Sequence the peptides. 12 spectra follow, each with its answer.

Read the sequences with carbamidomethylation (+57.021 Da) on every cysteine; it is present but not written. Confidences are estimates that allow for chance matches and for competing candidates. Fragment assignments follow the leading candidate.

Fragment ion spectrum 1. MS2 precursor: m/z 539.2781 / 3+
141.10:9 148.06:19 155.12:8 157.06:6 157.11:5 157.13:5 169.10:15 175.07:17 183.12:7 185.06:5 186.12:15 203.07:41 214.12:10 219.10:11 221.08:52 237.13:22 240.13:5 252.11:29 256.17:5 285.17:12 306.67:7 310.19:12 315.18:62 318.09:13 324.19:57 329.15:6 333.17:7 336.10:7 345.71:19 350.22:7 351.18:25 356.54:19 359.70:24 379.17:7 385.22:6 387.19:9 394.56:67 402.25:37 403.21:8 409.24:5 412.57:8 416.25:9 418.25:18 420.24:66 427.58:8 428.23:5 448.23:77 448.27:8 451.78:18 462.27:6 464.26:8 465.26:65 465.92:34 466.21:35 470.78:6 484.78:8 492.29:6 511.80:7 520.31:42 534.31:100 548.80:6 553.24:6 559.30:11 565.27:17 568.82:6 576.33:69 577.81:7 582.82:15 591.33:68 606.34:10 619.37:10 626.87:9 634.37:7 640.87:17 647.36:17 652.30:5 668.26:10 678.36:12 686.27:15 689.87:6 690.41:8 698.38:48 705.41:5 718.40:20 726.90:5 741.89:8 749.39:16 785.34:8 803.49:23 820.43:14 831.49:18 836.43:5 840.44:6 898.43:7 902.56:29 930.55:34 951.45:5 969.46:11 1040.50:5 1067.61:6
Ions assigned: y2+ +SD (221.08), y3+ +D (336.10), y6+ +HNV (686.27), y7+ +V (785.34), y8+ +I (898.43), y9+ +A (969.46), y10+ +A (1040.50), b3+ +RAG (285.17), b4+ +Y (448.23), b5+ +K (576.33), b6+ +A (647.36), b6++ (324.19), b7+ +A (718.40), b7++ (359.70), b8+ +I (831.49), b8++ (416.25), b9+ +V (930.55), b10+ +H (1067.61), b10++ (534.31), b11++ +N (591.33), b12++ +V (640.87), b13++ +D (698.38), b14++ +S (741.89), y2-H2O+ (203.07), y3-H2O+ (318.09), y6-H2O+ (668.26), y9-H2O+ (951.45), b5-NH3+ (559.30), b6-H2O++ (315.18), b11-NH3++ (582.82), b13-NH3++ (689.87), a4+ (420.24), a6+ (619.37), a7+ (690.41), a8+ (803.49), a9+ (902.56), int. NV-CO (186.12), int. NV (214.12), int. VH (237.13), int. HN (252.11), int. AAI (256.17), int. NVD (329.15), int. IVH (350.22), int. VHN (351.18), int. IVHN (464.26), int. HNVD (466.21)
Proposed sequence: RAGYKAAIVHNVDSD, probability 99%
Backbone bonds with an ion: 12 of 14
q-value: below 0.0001
Protein's organism: Mus musculus
Measured neutral mass: 1614.812 Da

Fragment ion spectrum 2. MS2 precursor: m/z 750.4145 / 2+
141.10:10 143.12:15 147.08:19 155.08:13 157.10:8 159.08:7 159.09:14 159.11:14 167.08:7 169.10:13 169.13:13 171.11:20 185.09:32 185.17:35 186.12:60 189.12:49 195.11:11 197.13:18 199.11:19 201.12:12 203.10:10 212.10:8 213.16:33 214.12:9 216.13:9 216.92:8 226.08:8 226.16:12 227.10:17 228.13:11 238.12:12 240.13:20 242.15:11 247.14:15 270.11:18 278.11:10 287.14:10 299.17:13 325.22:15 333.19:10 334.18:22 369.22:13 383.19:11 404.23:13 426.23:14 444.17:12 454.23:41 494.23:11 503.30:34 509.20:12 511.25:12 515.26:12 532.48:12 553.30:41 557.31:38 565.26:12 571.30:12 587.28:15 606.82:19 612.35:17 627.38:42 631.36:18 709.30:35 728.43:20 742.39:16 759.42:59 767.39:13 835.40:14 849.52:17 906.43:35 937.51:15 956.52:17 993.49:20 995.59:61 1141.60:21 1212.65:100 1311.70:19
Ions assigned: y2+ +LG (189.12), b3+ +FGK (333.19), b4+ +A (404.23), b5+ +V (503.30), b6+ +Q (631.36), b7+ +Q (759.42), b11+ (1141.60), b11++ (571.30), b12+ +A (1212.65), b12++ (606.82), b13+ +V (1311.70), y2-H2O+ (171.11), b7-NH3+ (742.39), int. GLA (242.15), int. PDG (270.11), int. AVQ (299.17), int. PDGL (383.19), int. PDGLA (454.23), int. PDGLAV (553.30)
Proposed sequence: FGKAVQQPDGLAVLG, probability 99%
Backbone bonds with an ion: 8 of 14
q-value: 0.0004
Protein's organism: Mus musculus
Measured neutral mass: 1498.814 Da

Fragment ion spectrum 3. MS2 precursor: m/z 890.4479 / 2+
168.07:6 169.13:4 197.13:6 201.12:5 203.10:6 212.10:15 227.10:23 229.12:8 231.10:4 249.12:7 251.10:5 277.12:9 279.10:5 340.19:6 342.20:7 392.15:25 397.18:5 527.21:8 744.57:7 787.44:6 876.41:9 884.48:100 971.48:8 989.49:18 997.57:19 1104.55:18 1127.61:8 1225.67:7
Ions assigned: y8+ (787.44), y9+ +P (884.48), y10+ +L (997.57), y12+ +VE (1225.67), b2+ +FE (277.12), b3+ +D (392.15), y2-NH3+ (201.12), a2+ (249.12), int. VE (229.12), int. DY-CO (251.10), int. DY (279.10), int. ELP (340.19), int. VEL (342.20)
Proposed sequence: FEDYVELPPSVSQAAK, probability 90%
Backbone bonds with an ion: 6 of 15
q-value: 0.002
Protein's organism: Mus musculus
Measured neutral mass: 1778.881 Da

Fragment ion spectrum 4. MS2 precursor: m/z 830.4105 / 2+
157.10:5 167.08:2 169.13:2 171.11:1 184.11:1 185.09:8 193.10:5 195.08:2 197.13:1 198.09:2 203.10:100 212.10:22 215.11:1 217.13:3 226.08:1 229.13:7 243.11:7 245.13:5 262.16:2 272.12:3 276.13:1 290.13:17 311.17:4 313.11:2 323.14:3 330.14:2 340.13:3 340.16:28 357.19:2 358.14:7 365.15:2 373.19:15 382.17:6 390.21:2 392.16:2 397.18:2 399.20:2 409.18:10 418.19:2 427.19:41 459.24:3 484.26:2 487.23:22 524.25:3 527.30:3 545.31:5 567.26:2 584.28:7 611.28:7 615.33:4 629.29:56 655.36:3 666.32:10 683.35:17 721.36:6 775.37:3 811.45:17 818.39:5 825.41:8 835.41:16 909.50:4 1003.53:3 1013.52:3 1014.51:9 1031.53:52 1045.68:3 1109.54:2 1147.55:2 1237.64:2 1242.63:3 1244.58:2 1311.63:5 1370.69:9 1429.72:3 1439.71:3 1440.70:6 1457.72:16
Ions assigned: y2+ +PS (203.10), y3+ +S (290.13), y4+ +Q (418.19), y6+ +PN (629.29), y8+ +PV (825.41), y12+ (1311.63), b6+ (721.36), b7+ +N (835.41), b9+ +PV (1031.53), b11+ +PN (1242.63), b12+ +Q (1370.69), b13+ +S (1457.72), y2-H2O+ (185.09), y3-H2O+ (272.12), y6-H2O+ (611.28), b7-NH3+ (818.39), b9-H2O+ (1013.52), b9-NH3+ (1014.51), b13-NH3+ (1440.70), a2+ (193.10), a9+ (1003.53), a13+ (1429.72), int. PV-CO (169.13), int. NP-CO (184.11), int. PV (197.13), int. NP (212.10), int. QN-CO (215.11), int. PF-CO (217.13), int. QN (243.11), int. PF (245.13), int. FQ (276.13), int. NPV (311.17), int. NQS (330.14), int. QNP (340.16), int. PFQ (373.19), int. PNQS (427.19), int. PFQN (487.23), int. PNQSP (524.25), int. PFQNP (584.28), int. PFQNPV (683.35)
Proposed sequence: GYKPFQNPVPNQSPS, probability 99%
Backbone bonds with an ion: 7 of 14
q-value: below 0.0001
Protein's organism: Mus musculus
Measured neutral mass: 1658.806 Da

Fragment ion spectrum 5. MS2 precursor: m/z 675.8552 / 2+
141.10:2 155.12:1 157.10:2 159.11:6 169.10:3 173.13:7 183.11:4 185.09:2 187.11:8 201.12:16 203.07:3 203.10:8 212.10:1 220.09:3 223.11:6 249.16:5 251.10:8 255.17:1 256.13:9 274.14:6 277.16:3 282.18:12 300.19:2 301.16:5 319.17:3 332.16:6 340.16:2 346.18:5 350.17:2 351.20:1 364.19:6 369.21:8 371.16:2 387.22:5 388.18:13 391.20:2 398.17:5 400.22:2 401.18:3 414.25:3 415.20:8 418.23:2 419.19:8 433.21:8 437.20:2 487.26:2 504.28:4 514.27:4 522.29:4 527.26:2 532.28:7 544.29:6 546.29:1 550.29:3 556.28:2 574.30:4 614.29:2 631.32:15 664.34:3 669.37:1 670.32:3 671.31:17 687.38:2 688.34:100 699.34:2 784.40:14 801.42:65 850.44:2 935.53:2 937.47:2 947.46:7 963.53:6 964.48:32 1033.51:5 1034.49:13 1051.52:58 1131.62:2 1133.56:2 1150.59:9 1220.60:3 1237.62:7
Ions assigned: y2+ +SN (220.09), y4+ +PA (388.18), y5+ +R (544.29), y6+ +S (631.32), y7+ +G (688.34), y8+ +I (801.42), y9+ +Y (964.48), y10+ +S (1051.52), y11+ +V (1150.59), y12+ +S (1237.62), b2+ +LS (201.12), b3+ +V (300.19), b4+ +S (387.22), b5+ +Y (550.29), b9+ (963.53), b11+ +PA (1131.62), y2-NH3+ (203.07), y4-NH3+ (371.16), y5-NH3+ (527.26), y6-NH3+ (614.29), y7-H2O+ (670.32), y7-NH3+ (671.31), y8-NH3+ (784.40), y9-NH3+ (947.46), y10-H2O+ (1033.51), y10-NH3+ (1034.49), y11-NH3+ (1133.56), y12-NH3+ (1220.60), b2-H2O+ (183.11), b3-H2O+ (282.18), b4-H2O+ (369.21), b5-H2O+ (532.28), a2+ (173.13), a5+ (522.29), a9+ (935.53), int. PA-CO (141.10), int. SV-CO (159.11), int. PA (169.10), int. SV (187.11), int. SY-CO (223.11), int. YI-CO (249.16), int. SY (251.10), int. PAS (256.13), int. SVS (274.14), int. YI (277.16), int. GSR (301.16), int. VSY-H2O (332.16), int. SYI-H2O (346.18), int. VSY (350.17), int. SYI (364.19), int. IGSR (414.25), int. SVSY (437.20)
Proposed sequence: LSVSYIGSRPASN, probability 99%
Backbone bonds with an ion: 10 of 12
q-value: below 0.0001
Protein's organism: Bos taurus
Measured neutral mass: 1349.696 Da

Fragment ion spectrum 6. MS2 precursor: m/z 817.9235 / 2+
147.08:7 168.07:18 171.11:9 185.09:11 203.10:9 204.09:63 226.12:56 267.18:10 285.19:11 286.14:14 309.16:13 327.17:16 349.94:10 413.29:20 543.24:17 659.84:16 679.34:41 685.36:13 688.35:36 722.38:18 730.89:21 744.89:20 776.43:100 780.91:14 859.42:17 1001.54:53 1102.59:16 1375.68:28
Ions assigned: y2+ +AG (147.08), y9+ (859.42), b3+ +KGV (285.19), b4+ +K (413.29), b7+ +YEA (776.43), b9+ +PQ (1001.54), b10+ +T (1102.59), b12++ +TD (659.84), b13+ +G (1375.68), b13++ (688.35), b14++ +L (744.89), b3-H2O+ (267.18), b13-H2O++ (679.34), int. GL (171.11), int. TT-H2O (185.09), int. TT (203.10), int. PQ (226.12), int. DGL (286.14), int. PQT-H2O (309.16), int. PQT (327.17), int. PQTTD (543.24)
Proposed sequence: KGVKYEAPQTTDGLAG, probability 99%
Backbone bonds with an ion: 8 of 15
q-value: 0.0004
Protein's organism: Mus musculus
Measured neutral mass: 1633.832 Da

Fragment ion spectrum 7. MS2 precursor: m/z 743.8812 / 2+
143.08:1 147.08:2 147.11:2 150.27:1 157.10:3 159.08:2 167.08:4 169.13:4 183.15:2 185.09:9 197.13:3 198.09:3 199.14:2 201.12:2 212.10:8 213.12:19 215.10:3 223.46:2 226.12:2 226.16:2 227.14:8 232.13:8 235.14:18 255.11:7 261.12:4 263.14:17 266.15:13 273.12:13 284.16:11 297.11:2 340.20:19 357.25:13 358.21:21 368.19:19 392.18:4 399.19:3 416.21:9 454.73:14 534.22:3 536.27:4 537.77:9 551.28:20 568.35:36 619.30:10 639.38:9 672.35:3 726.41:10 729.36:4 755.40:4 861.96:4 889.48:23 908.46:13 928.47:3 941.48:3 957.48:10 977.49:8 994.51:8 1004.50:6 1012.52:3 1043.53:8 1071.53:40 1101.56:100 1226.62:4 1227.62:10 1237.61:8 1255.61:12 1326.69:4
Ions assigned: y1+ +K (147.11), y3+ +PI (357.25), y5+ +PN (568.35), y6+ +A (639.38), y7+ +S (726.41), y8+ +Y (889.48), y9+ +D (1004.50), y10+ +P (1101.56), y10++ (551.28), b2+ +GT (159.08), b4+ +GG (273.12), b3-H2O+ (198.09), b4-H2O+ (255.11), b5-H2O+ (368.19), int. PDYSA (534.22)
Proposed sequence: GTGGLPDYSAPNPIK, probability 99%
Backbone bonds with an ion: 10 of 14
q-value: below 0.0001
Protein's organism: Mus musculus
Measured neutral mass: 1485.748 Da

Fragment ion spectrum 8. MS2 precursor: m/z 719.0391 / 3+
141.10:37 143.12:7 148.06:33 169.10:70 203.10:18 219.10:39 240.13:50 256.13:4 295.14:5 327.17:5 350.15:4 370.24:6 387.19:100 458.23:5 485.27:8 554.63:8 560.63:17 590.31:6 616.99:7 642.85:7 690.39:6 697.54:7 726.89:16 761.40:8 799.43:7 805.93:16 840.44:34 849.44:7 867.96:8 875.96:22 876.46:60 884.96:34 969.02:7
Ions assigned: y1+ +E (148.06), y2+ +A (219.10), y4+ +PA (387.19), y5+ +A (458.23), b4+ (370.24), b5+ +D (485.27), b8+ +KAD (799.43), b14++ (642.85), b16++ +PA (726.89), b18++ +SA (805.93), b19++ +S (849.44), b20++ +A (884.96), b22++ +PA (969.02), b3-H2O++ (141.10), b17-H2O++ (761.40), b19-H2O++ (840.44), b20-H2O++ (875.96), b20-NH3++ (876.46), a2+ (143.12), int. PA (169.10), int. APA (240.13), int. PAS (256.13), int. PASA (327.17)
Proposed sequence: GIKADKADKAAASGPASASAPAAE, probability 90%
Backbone bonds with an ion: 10 of 23
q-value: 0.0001
Protein's organism: Mus musculus
Measured neutral mass: 2154.095 Da

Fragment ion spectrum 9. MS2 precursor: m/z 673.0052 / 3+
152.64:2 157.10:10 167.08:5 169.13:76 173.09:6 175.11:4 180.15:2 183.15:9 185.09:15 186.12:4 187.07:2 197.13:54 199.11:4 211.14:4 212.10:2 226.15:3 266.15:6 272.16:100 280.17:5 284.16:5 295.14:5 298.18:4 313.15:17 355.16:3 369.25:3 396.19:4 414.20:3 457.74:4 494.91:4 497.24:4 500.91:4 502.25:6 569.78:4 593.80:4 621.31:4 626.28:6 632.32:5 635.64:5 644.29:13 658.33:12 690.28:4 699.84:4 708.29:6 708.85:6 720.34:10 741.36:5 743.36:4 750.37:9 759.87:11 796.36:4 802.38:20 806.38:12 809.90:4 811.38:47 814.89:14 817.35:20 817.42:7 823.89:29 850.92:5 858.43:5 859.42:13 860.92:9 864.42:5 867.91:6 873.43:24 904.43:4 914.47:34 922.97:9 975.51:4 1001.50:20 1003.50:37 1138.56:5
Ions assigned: y2+ +VG (175.11), y3+ +P (272.16), b2+ +GE (187.07), b8+ (720.34), b10+ +SP (904.43), b11+ +V (1003.50), b11++ (502.25), b14++ +PSQ (658.33), b15++ +T (708.85), b17++ +TE (823.89), b18++ +V (873.43), y2-H2O+ (157.10), b4-NH3+ (355.16), b15-H2O++ (699.84), b16-H2O++ (750.37), b17-H2O++ (814.89), b18-H2O++ (864.42), int. GPG (212.10), int. SPV-H2O (266.15), int. SPV (284.16), int. PSQ-H2O (295.14), int. PSQ (313.15), int. PSQT (414.20), int. PSQTTE (644.29)
Proposed sequence: GEGKGPGHSPVPSQTTEVPVG, probability 90%
Backbone bonds with an ion: 9 of 20
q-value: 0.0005
Protein's organism: Mus musculus
Measured neutral mass: 2015.994 Da

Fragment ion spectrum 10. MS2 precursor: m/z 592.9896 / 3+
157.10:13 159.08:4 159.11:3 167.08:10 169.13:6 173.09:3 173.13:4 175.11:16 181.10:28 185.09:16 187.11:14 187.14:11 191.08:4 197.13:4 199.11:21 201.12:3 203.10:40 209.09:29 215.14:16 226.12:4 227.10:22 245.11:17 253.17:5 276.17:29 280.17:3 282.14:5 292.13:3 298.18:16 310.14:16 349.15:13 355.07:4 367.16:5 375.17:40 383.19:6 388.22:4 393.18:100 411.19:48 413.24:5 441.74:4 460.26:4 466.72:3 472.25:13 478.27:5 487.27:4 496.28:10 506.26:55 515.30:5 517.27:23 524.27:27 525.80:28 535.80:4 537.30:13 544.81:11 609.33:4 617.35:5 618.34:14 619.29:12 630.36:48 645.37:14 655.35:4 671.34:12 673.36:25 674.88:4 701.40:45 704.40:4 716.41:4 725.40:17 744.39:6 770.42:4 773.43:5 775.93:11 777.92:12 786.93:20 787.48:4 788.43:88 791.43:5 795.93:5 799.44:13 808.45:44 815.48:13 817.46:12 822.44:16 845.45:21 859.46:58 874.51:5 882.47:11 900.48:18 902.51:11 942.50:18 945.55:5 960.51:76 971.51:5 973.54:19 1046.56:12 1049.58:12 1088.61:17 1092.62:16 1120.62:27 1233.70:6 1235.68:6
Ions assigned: y2+ +AP (187.11), y5+ +RSS (517.27), y6+ +L (630.36), y7+ +A (701.40), y8+ +S (788.43), y9+ +A (859.46), y10+ +T (960.51), y11+ +K (1088.61), y11++ (544.81), y12+ +F (1235.68), y12++ (618.34), y13++ +L (674.88), y14++ +T (725.40), y15++ +T (775.93), b2+ +EP (227.10), b15++ (795.93), y8-H2O+ (770.42), y10-H2O+ (942.50), y11-H2O++ (535.80), y12-H2O++ (609.33), y14-H2O++ (716.41), b2-H2O+ (209.09), b3-H2O+ (310.14), b4-H2O+ (411.19), b5-H2O+ (524.27), b6-H2O+ (671.34), b7-H2O+ (799.44), b8-H2O+ (900.48), b9-H2O+ (971.51), b15-H2O++ (786.93), b16-H2O++ (822.44), a2+ (199.11), int. AS (159.08), int. TA (173.09), int. TT-CO (175.11), int. TT-H2O (185.09), int. TL-CO (187.14), int. TL-H2O (197.13), int. TT (203.10), int. TL (215.14), int. FK (276.17), int. KTAS (388.22), int. PTTL (413.24)
Proposed sequence: EPTTLFKTASALRSSAP, probability 99%
Backbone bonds with an ion: 12 of 16
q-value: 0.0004
Protein's organism: Mus musculus
Measured neutral mass: 1775.947 Da

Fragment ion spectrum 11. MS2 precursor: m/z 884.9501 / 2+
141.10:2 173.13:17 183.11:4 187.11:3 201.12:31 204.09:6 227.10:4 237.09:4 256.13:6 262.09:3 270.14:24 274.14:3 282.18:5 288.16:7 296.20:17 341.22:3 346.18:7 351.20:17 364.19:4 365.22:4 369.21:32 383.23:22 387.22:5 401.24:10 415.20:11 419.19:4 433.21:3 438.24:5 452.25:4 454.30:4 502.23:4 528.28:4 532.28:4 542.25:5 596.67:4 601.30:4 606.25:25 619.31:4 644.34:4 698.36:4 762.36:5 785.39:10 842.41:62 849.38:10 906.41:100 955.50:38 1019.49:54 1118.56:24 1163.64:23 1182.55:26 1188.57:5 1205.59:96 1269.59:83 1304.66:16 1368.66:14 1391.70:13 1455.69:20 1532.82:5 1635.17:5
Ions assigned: y2+ +M[Oxidation]A (237.09), y6+ (606.25), y7+ +R (762.36), y8+ +S (849.38), y9+ +G (906.41), y10+ +I (1019.49), y11+ +Y (1182.55), y12+ +S (1269.59), y13+ +V (1368.66), y14+ +S (1455.69), b2+ +IS (201.12), b4+ +LS (401.24), b11+ (1163.64), b15+ (1532.82), y6-CH4SO+ (542.25), y7-CH4SO+ (698.36), y8-CH4SO+ (785.39), y9-CH4SO+ (842.41), y10-CH4SO+ (955.50), y11-CH4SO+ (1118.56), y12-CH4SO+ (1205.59), y13-CH4SO+ (1304.66), y14-CH4SO+ (1391.70), b2-H2O+ (183.11), b3-H2O+ (296.20), b4-H2O+ (383.23), a2+ (173.13), int. SV (187.11), int. PAS (256.13), int. NM[Oxidation] (262.09), int. SLS-H2O (270.14), int. SVS (274.14), int. SLS (288.16), int. SYI-H2O (346.18), int. SYI (364.19), int. SLSV (387.22)
Proposed sequence: ISLSVSYIGSRPASNM[Oxidation]A, probability 99%
Backbone bonds with an ion: 11 of 16
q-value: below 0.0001
Protein's organism: Bos taurus
Measured neutral mass: 1767.886 Da

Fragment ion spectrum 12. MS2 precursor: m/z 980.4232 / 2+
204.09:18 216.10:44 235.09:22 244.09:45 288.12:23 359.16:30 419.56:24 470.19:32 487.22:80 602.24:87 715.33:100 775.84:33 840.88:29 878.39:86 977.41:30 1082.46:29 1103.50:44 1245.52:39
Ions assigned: y2+ +ES (235.09), y11+ (1082.46), y12+ +Y (1245.52), b2+ +NE (244.09), b4+ +KD (487.22), b5+ +D (602.24), b6+ +L (715.33), b7+ +Y (878.39), y3-H2O+ (288.12), b4-NH3+ (470.19), b9-H2O+ (1103.50), b14-NH3++ (775.84), a2+ (216.10), int. KDD (359.16)
Proposed sequence: NEKDDLYKDSSGNTSAES, probability 90%
Backbone bonds with an ion: 6 of 17
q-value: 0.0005
Measured neutral mass: 1958.832 Da

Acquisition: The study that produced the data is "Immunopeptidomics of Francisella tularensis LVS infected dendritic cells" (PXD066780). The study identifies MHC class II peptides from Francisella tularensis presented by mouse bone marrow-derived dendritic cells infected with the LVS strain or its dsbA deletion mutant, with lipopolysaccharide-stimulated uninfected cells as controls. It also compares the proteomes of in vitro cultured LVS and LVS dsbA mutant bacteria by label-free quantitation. MHC-II (I-Ab) complexes were immunoprecipitated with Y-3P antibody, acid-eluted and cleaned by SCX and C18 solid-phase extraction. Bacterial pellets were lysed in SDC and digested with Lys-C/trypsin. Nano-LC C18 reversed phase with positive-mode HCD DDA on a Q Exactive. Measurement was carried out with no protease digestion. Note that the instrument was Q Exactive.